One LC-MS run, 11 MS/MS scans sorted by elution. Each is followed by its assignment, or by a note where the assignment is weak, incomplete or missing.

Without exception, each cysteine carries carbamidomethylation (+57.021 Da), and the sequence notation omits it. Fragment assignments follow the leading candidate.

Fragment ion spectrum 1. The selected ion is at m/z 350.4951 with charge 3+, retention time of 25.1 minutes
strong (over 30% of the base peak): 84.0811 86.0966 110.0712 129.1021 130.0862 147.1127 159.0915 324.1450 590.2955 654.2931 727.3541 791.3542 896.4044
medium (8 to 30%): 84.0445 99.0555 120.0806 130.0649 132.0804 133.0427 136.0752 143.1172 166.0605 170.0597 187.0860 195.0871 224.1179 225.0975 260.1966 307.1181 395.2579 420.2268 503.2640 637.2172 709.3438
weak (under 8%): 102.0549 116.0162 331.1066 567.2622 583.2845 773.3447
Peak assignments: no assignments
Sequence: none found
Precursor neutral mass: 1048.463 Da

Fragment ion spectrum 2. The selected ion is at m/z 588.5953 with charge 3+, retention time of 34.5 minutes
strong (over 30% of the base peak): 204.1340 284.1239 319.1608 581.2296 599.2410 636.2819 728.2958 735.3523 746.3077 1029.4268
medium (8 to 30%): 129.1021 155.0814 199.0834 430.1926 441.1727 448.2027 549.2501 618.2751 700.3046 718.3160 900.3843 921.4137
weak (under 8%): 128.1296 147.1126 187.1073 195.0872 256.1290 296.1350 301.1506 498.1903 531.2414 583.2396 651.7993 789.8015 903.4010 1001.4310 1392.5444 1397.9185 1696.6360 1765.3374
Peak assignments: no assignments
Sequence: unidentified
Precursor neutral mass: 1762.764 Da

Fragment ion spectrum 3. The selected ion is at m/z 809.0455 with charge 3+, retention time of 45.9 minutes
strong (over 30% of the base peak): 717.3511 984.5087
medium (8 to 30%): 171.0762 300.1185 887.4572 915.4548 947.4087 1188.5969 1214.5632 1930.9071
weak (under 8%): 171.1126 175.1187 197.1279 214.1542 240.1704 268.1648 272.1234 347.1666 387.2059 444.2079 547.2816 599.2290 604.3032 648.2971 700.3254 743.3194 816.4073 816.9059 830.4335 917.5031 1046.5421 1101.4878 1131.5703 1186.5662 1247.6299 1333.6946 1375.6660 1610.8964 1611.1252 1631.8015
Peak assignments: no assignments
Sequence: unidentified
Precursor neutral mass: 2424.115 Da

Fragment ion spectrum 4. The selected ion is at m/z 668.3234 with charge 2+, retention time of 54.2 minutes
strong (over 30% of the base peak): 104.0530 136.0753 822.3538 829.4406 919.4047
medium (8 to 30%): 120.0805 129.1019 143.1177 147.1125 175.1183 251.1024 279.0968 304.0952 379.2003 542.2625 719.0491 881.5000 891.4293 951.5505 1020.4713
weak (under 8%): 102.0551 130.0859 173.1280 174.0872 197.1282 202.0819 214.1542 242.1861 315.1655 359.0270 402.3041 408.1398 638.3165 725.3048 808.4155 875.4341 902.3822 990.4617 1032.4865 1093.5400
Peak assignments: 175.1183 -> y_1 +R, 829.4406 -> y_7, 279.0968 -> b_2 +YD, 408.1398 -> b_3 +E, 919.4047 -> b_8, 251.1024 -> a_2, 102.0551 -> imm. E, 136.0753 -> imm. Y
Sequence: YDEVPSLDEIR - tentative; NSLESYVYTMK at M+1 - speculative
More than one sequence is compatible with the scan.
Precursor neutral mass: 1334.632 Da
Probable second peptide in the scan: DGMLPPNFCER [z=2] - 304.0952 -> b_3, 725.3048 -> y_5, 822.3538 -> y_6, 1032.4865 -> y_8

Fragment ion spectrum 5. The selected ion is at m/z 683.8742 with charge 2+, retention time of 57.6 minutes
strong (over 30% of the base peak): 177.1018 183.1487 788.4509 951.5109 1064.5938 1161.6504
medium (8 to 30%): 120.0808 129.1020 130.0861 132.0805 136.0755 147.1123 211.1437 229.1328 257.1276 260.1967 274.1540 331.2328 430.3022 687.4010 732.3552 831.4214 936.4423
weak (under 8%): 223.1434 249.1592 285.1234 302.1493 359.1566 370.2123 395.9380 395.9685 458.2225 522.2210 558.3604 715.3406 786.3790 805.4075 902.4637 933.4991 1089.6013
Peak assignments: 147.1123 -> y_1 +K, 260.1967 -> y_2 +I, 805.4075 -> b_7, 933.4991 -> b_8 +K, 129.1020 -> y_1-18, 130.0861 -> y_1-17, 1089.6013 -> y_10-18
Sequence: KMTELAMKSSIK - fair
Precursor neutral mass: 1365.734 Da

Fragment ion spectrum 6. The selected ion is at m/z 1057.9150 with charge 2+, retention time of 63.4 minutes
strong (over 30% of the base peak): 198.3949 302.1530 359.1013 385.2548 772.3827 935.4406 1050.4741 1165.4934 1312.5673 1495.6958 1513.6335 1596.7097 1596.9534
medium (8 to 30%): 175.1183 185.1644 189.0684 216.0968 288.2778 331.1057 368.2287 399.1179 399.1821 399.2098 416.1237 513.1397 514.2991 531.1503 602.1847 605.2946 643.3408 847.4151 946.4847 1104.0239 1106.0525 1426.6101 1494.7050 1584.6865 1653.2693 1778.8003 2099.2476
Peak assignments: no assignments
Sequence: unidentified
Precursor neutral mass: 2113.815 Da

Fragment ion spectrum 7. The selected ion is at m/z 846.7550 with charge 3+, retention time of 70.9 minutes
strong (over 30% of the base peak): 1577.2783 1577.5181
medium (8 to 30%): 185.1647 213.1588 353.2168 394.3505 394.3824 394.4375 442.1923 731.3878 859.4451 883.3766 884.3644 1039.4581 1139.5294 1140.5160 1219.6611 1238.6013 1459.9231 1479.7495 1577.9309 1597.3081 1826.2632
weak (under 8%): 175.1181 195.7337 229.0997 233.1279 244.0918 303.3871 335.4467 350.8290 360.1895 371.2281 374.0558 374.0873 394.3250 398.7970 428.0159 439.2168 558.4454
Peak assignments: no assignments
Sequence: unassigned
Precursor neutral mass: 2537.243 Da

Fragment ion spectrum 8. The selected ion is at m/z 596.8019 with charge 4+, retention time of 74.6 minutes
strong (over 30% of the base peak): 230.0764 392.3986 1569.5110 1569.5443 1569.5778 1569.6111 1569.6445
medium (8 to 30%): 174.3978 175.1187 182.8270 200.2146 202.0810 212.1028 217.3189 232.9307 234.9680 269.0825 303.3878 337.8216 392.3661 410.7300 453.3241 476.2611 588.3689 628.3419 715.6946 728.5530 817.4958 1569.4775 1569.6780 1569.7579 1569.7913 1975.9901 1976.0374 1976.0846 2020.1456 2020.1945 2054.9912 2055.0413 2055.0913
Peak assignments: no assignments
Sequence: unidentified
Precursor neutral mass: 2383.178 Da

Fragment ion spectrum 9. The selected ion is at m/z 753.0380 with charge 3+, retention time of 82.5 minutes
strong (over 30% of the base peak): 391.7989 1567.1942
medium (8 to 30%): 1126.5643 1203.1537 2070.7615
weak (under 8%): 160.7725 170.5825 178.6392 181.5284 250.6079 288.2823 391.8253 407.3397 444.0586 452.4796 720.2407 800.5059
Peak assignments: no assignments
Sequence: no reliable match
Precursor neutral mass: 2256.092 Da

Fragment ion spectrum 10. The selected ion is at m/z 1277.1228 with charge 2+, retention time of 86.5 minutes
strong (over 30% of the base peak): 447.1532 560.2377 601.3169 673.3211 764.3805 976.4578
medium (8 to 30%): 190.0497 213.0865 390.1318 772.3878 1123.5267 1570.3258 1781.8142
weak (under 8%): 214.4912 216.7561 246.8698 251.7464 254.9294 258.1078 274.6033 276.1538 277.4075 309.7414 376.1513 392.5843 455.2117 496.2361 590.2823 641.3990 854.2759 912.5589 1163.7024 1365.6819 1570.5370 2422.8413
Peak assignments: no assignments
Sequence: no peptide assigned
Precursor neutral mass: 2552.231 Da

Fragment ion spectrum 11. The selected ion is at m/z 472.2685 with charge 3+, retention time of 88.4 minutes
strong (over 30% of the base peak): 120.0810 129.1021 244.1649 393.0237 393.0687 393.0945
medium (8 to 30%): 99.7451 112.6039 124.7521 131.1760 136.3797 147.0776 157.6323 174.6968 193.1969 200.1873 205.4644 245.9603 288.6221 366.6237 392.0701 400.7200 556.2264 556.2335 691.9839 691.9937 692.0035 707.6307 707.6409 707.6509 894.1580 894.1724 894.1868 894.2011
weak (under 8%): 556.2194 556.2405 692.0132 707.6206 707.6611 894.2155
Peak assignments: no assignments
Sequence: unassigned
Precursor neutral mass: 1413.784 Da

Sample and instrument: The sample was taken from Schistosoma mansoni. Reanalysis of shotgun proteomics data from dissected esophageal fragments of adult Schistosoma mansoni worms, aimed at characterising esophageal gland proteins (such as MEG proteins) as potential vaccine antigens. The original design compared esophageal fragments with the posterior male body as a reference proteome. The sample: material: esophageal fragment of adult worm; time: adult, 45 days after mouse infection. The protease used was trypsin. Spectra from Q Exactive HF.